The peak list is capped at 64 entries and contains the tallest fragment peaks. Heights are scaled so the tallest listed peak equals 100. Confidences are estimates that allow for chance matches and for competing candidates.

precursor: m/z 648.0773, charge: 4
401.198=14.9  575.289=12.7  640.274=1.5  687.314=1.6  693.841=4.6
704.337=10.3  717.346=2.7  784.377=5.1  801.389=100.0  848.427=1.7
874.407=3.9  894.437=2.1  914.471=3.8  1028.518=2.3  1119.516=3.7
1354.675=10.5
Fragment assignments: 401.20: y7²⁺ | 575.29: y5 | 687.31: y6-NH3 | 704.34: y6 | 801.39: y7 | 894.44: y16²⁺ | 914.47: y8 | 1028.52: y9 | 1354.68: y12
Best candidate: IIVAC(+57.02)SSAGTM(+15.99)KPTQNLPEGQQSR
Confidence: 0.90
Modified residues: carbamidomethylation on C5 and oxidation on M11
Calculated monoisotopic mass: 2588.2687 Da
Error: +4.4 ppm
Share of listed intensity explained: 87%
Bond coverage: 7 of 23
Protein match: Rhodanese-like domain-containing protein 14, chloroplastic (At4g27700, Q94A65)
Stretches of unproven order: I1-A8, G9-K12, P13-Q15, G20-R24

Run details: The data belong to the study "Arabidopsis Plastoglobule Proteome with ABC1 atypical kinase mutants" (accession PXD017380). The sample under study is from Arabidopsis thaliana. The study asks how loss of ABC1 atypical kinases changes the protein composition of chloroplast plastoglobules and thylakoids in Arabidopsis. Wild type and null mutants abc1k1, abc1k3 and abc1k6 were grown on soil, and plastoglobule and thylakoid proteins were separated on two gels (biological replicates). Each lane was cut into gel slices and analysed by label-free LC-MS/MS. Recorded for this sample: strain: Col-0; time: 2.5 weeks growth; medium: soil, 16 hour photoperiod. Enzyme: trypsin. Note that the instrument was Q Exactive.